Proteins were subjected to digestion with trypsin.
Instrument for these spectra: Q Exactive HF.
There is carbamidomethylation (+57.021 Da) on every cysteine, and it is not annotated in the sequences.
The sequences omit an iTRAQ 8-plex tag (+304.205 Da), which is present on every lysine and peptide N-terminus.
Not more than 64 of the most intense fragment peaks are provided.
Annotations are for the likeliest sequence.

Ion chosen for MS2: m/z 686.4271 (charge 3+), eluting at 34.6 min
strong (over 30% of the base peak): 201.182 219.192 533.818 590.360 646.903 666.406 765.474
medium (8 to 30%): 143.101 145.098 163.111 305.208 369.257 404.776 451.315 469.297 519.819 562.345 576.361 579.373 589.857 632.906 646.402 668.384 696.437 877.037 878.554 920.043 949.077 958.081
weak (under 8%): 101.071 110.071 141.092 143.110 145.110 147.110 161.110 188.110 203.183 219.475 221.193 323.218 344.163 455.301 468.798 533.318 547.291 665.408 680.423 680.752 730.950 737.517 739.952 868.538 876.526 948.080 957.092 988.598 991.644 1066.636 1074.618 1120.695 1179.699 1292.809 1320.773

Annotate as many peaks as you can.
- 101.071: imm Q
- 305.208: tag ion
- 369.257: b1++
- 404.776: b2++
- 451.315: y1
- 469.297: b3++
- 533.818: b4++
- 562.345: y2-NH3
- 579.373: y2
- 590.360: b5++
- 646.903: b6++
- 666.406: y3
- 680.423: parent-H2O+++
- 680.752: parent-NH3+++
- 696.437: b7++
- 730.950: b8-H2O++
- 737.517: b1
- 739.952: b8++
- 765.474: y4
- 878.554: y5
- 991.644: y6
- 1066.636: b4
- 1120.695: y7
- 1179.699: b5
- 1292.809: b6
- 1320.773: y9

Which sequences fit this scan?
- KAEELIVSQK 0.99

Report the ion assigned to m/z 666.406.
Identity of m/z 666.406: y3 - the last 3 residues (SQK), charge 1+.

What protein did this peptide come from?
Aspartate aminotransferase (C7M84_010897, A0A3R7MVJ7), residues 79 to 88.